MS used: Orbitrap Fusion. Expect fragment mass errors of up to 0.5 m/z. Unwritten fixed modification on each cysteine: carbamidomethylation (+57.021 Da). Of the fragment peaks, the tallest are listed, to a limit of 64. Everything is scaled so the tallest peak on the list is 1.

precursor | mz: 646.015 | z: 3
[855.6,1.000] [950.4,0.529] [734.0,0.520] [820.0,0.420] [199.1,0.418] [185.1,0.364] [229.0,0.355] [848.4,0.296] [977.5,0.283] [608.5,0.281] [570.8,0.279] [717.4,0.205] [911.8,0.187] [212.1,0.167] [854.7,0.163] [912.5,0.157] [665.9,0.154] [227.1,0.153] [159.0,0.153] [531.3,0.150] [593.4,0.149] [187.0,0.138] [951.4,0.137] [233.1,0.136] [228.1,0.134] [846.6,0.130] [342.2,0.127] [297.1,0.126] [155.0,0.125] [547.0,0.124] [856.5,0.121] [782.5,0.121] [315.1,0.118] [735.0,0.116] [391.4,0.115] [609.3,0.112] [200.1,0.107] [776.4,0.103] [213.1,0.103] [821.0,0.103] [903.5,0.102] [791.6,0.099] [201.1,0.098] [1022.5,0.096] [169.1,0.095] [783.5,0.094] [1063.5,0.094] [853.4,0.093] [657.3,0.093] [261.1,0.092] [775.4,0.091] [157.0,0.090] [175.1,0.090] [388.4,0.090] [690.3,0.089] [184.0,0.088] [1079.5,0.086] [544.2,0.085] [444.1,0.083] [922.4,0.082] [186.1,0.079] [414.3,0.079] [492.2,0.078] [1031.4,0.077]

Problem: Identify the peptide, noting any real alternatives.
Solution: ILAGDK(+8)NYITMDELR(+10)R(+10)
Reliability: high, 99%

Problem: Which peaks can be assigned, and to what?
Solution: y1 185.1 | a2 199.1 | b2 227.1 | y14^3+ 570.8 | y4 593.4 | y10^2+ 665.9 | y11^2+ 734.0 | y12^2+ 791.6 | y13^2+ 820.0 | y14^2+ 855.6 | y7-H2O 922.4